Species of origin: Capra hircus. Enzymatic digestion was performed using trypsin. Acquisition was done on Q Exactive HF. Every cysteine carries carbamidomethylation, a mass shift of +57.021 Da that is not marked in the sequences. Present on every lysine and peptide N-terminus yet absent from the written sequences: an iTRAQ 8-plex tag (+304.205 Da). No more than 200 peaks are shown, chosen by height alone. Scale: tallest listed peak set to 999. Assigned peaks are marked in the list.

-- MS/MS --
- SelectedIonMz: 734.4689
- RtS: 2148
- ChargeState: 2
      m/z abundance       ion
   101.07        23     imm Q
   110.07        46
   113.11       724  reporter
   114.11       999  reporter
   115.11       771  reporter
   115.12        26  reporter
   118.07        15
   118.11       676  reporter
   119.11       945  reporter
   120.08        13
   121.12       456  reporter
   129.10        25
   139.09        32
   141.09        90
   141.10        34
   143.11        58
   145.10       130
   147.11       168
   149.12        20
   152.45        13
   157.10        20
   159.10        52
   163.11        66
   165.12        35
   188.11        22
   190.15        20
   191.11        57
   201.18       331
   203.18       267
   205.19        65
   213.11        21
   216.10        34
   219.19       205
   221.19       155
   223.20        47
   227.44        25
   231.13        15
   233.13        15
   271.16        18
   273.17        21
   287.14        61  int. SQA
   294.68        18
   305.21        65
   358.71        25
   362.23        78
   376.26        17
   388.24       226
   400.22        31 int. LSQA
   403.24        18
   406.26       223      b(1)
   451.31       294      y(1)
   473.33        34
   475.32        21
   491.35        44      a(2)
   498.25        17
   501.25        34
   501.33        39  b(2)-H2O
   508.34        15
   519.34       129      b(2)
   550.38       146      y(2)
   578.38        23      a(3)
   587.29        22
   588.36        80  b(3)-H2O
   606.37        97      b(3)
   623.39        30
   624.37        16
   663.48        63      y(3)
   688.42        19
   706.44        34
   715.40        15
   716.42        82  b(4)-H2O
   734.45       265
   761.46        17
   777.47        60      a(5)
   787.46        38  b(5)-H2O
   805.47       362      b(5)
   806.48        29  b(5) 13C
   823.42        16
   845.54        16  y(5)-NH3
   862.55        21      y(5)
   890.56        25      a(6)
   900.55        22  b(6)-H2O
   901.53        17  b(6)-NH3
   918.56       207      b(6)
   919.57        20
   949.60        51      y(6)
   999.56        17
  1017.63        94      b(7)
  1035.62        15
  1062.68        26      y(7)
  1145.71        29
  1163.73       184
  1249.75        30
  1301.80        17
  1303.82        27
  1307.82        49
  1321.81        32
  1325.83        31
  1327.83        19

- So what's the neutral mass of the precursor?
  By the relation M = (m/z − 1.00728) × 2, M is 1466.923 Da.

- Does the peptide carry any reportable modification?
  None to report.

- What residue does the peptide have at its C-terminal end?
  Lysine, K.

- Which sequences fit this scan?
  1) TLSQAIVK [secure, 99%]

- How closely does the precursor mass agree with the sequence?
  Expected m/z 734.4714; deviation -3.4 ppm.